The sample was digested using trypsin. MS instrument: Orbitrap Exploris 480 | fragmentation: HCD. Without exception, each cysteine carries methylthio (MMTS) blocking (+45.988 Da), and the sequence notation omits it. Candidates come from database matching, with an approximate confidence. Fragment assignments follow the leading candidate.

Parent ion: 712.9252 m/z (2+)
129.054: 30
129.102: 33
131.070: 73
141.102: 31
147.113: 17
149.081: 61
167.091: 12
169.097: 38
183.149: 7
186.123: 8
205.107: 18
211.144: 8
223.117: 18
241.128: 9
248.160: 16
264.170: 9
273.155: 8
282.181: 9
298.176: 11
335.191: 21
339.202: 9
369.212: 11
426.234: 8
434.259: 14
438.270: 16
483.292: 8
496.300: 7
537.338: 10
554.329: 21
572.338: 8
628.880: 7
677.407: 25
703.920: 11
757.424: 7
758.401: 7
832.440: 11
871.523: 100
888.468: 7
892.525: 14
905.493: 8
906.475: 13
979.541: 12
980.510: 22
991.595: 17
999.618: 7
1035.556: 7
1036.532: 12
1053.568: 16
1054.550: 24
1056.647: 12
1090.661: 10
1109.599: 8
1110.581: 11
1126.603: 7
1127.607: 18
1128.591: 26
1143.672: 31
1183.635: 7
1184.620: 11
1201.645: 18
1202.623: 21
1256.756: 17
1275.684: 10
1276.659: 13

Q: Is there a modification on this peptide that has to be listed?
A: No, none to report.

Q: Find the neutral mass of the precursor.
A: Using (m/z − 1.00728) × 2, the mass is 1423.836 Da.

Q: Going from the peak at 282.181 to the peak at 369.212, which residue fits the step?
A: The spacing comes out at 87.031. That corresponds to serine (S), residue mass 87.032.

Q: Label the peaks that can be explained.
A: y1 (147.11) | y2 (248.16) | y3 (335.19) | y4 (434.26) | y9 (871.52) | y10 (999.62) | y11 (1056.65) | y12 (1143.67) | y12++ (572.34) | y13 (1256.76) | y13++ (628.88) | y14++ (677.41) | b2 (169.10) | b3 (282.18) | b4 (369.21) | b5 (426.23) | b6 (554.33) | b10 (892.53) | b11 (991.60) | b11++ (496.30) | b12 (1090.66) | y1-H2O (129.10) | b3-H2O (264.17) | a2 (141.10) | prec-H2O++ (703.92) | internal PL-CO (183.15) | internal GK (186.12) | internal PL (211.14) | internal SGK (273.16) | internal PLS (298.18) | internal PVAA (339.20) | internal PVAAV (438.27) | internal PLSGK (483.29) | internal PVAAVV (537.34)

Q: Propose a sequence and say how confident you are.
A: APLSGKPVAAVVSTK, 99%

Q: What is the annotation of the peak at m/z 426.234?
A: The ion observed at m/z 426.234 is b5. It represents the first 5 residues (APLSG), charge 1+.

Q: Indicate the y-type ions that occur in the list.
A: y1, y2, y3, y4, y9, y10, y11, y12, y13 and y14.

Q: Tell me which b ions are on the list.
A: b2, b3, b4, b5, b6, b10, b11 and b12.

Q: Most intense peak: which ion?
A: For m/z 871.523, the assignment is y9: the last 9 residues (PVAAVVSTK), charge 1+.